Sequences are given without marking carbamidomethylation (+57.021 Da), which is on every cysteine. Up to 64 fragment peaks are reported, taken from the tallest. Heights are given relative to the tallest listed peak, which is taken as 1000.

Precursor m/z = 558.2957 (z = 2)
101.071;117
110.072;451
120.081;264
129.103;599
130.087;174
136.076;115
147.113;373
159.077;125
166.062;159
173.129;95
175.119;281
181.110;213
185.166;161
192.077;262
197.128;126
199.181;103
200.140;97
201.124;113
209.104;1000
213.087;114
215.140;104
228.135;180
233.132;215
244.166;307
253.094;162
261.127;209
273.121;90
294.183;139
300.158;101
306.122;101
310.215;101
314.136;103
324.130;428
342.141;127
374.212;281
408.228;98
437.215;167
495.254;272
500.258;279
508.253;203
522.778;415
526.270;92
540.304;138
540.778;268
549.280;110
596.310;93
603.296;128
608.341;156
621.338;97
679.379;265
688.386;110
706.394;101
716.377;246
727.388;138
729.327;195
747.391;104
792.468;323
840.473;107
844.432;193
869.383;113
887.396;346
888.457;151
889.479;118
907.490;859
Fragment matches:
147.113 → y1
294.183 → y2
408.228 → y3
495.254 → y4
608.341 → y5
679.379 → y6
792.468 → y7
907.490 → y8
522.778 → y9²⁺
209.104 → b2
324.130 → b3
437.215 → b4
508.253 → b5
621.338 → b6
129.103 → y1-H2O
130.087 → y1-NH3
889.479 → y8-H2O
306.122 → b3-H2O
181.110 → a2
173.129 → internal-IS-CO
201.124 → internal-IS
253.094 → internal-HD
300.158 → internal-DLA
110.072 → immonium H
120.081 → immonium F
Rank 1: AHDLAISNFK [99%]
Elemental formula: C50H78N14O15
Calculated mass: 1114.5771 Da
Share of listed intensity explained: 53%
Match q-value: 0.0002
Protein: Dihydroorotate dehydrogenase (quinone) (pyrD, Q9KRZ2)
Residues: 18-27
Species: Vibrio cholerae
Precursor neutral mass: 1114.577 Da
Further peaks fit a co-eluting peptide: M[+15.9949]LLPDTVGTGGDSHTR (3+, m/z 558.27): y1 175.119, b2 261.127, b3 374.212, y4 500.258, y7 729.327, y9 887.396

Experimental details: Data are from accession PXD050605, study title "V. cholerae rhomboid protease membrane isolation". Biological source: Vibrio cholerae O1 biovar El Tor str. N16961. Membrane fractions of Vibrio cholerae wild type, a glpG deletion mutant and an rssP insertion mutant were compared by label-free proteomics. The aim was to find proteins that need the rhomboid proteases GlpG or RssP for membrane localization. Conditions of this sample: strain: N16961; material: membrane fraction; fraction: gel band 10. The protease used was trypsin. The data come from Orbitrap Fusion Lumos.